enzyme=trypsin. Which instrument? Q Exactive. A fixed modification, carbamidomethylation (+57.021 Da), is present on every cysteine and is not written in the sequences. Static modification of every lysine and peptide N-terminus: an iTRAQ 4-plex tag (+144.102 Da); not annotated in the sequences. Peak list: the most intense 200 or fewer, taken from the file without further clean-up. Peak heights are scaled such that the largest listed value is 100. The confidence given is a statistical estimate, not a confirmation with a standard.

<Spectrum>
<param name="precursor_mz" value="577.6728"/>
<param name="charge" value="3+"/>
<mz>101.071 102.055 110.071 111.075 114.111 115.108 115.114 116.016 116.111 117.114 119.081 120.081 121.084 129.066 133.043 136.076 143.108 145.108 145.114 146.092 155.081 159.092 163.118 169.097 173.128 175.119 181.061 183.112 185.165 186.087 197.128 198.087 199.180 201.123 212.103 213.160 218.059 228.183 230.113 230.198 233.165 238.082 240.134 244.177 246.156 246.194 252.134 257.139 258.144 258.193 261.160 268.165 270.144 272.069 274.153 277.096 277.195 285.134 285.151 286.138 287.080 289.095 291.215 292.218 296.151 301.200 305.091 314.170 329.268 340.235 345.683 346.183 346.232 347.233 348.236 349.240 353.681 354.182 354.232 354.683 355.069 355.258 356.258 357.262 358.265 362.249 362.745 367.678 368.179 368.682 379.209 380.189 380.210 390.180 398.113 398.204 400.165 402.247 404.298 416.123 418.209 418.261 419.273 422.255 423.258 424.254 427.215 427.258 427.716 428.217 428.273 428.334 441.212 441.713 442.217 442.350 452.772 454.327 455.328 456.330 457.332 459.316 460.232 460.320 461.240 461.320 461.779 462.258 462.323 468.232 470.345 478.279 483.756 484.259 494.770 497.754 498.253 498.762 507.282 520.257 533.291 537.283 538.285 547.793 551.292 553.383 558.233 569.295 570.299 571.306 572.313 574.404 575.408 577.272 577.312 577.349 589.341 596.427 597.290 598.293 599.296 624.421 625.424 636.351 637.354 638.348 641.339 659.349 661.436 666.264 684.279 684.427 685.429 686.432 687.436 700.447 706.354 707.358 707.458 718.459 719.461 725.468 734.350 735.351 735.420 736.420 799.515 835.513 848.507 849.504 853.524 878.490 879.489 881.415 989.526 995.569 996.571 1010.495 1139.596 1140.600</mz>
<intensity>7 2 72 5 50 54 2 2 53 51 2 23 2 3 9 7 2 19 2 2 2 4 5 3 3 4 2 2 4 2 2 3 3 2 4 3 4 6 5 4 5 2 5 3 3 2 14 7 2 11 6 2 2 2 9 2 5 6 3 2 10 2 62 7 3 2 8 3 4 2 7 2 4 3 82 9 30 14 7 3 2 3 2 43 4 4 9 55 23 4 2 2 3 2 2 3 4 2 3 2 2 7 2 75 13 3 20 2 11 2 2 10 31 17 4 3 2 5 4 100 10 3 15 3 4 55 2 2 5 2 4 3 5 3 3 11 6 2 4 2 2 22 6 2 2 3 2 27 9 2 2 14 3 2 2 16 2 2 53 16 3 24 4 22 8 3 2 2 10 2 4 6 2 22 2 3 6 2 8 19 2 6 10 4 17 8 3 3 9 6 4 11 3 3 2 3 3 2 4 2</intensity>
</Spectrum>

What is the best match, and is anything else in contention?
LVVPATQCGSLIGK
Probability: 99%

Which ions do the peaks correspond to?
291.22	y1
348.24	y2
461.32	y3
574.40	y4
661.44	y5
718.46	y6
878.49	y7
638.35	y11²⁺
258.19	b1
357.26	b2
456.33	b3
553.38	b4
624.42	b5
725.47	b6
853.52	b7
700.45	y6-H2O
989.53	y8-NH3
494.77	y8-H2O²⁺
707.46	b6-H2O
835.51	b7-H2O
1139.60	b10-H2O
230.20	a1
329.27	a2
428.33	a3
596.43	a5
240.13	int. GSL-H2O
252.13	int. PAT-H2O
258.14	int. GSL
268.17	int. VPA
270.14	int. PAT
287.08	int. CGS-H2O
305.09	int. CGS
398.20	int. PATQ
558.23	int. PATQC
101.07	immonium Q
133.04	immonium C(cam)
145.11	tag ion
114.11	reporter ion
115.11	reporter ion
115.11	reporter ion
116.11	reporter ion
117.11	reporter ion
292.22	y1+i
349.24	y2+i
358.27	b2+i
457.33	b3+i
462.32	y3+i
575.41	y4+i
625.42	b5+i
719.46	y6+i
879.49	y7+i
1140.60	b10-H2O+i

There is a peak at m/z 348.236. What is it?
Ion y2 is the peak at m/z 348.236: the last 2 residues (GK), charge 1+.

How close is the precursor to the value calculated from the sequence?
The computed m/z is 577.6741; the error is therefore -2.2 ppm.

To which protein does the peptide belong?
Poly(rC)-binding protein 1 (Pcbp1, P60335), residues 102 to 115.

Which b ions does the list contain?
b1, b2, b3, b4, b5, b6 and b7.